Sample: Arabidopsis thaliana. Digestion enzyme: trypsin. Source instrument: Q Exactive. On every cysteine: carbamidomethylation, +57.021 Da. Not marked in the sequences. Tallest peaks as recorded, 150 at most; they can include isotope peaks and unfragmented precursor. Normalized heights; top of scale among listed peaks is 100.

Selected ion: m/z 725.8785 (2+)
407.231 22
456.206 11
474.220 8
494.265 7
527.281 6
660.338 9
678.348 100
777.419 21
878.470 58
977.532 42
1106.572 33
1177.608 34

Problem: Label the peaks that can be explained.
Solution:
407.231 y3
456.206 b5-H2O
474.220 b5
494.265 y4
660.338 y6-H2O
678.348 y6
777.419 y7
878.470 y8
977.532 y9
1106.572 y10
1177.608 y11

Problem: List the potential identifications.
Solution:
#1 SSVAEVTVPSSPYK	very strong

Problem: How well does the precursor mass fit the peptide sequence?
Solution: From the calculated m/z, 725.8748, an error of +5.0 ppm follows.